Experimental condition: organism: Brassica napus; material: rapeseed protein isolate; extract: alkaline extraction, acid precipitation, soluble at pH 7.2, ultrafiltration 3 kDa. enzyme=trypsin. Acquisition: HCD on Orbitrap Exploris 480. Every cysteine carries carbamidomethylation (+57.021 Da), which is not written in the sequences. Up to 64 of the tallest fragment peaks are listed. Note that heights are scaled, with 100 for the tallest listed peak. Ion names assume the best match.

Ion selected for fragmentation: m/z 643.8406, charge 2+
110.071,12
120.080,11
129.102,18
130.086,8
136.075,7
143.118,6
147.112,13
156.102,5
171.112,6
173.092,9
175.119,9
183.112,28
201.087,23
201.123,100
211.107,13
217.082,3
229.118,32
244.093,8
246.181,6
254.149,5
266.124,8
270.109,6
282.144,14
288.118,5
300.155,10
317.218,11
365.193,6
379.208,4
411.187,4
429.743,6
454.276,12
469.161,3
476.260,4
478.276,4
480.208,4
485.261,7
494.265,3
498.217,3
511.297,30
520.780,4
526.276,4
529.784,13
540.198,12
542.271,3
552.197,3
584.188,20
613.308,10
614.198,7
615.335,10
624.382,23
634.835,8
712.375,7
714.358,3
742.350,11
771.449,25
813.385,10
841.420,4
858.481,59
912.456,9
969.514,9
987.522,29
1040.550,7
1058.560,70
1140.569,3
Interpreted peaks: 147.11 y1 +K, 246.18 y2 +V, 317.22 y3 +A, 454.28 y4 +H, 511.30 y5 +G, 624.38 y6 +L, 771.45 y7 +F, 858.48 y8 +S, 429.74 y8++, 987.52 y9 +E, 494.27 y9++, 1058.56 y10 +A, 529.78 y10++, 229.12 b2 +EV, 300.16 b3 +A, 1140.57 b11, 129.10 y1-H2O, 130.09 y1-NH3, 969.51 y9-H2O, 485.26 y9-H2O++, 1040.55 y10-H2O, 520.78 y10-H2O++, 211.11 b2-H2O, 282.14 b3-H2O, 411.19 b4-H2O, 498.22 b5-H2O, 201.12 a2, 634.84 precursor-H2O++, 143.12 internal-VA-CO, 171.11 internal-VA, 173.09 internal-AE-CO, 201.09 internal-AE, 217.08 internal-ES, 266.12 internal-GHA, 270.11 internal-AES-H2O, 288.12 internal-AES, 365.19 internal-GHAV, 379.21 internal-LGHA, 110.07 Imm-H, 120.08 Imm-F
Sequences that fit:
* EVAESFLGHAVK [99%]
Formula: C58H91N15O18
Monoisotopic mass: 1285.6667 Da
Mass error: -0.0 ppm
Matched intensity: 77%
Bond coverage: 10 of 11
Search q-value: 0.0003
Residues the ladder does not order: E1-V2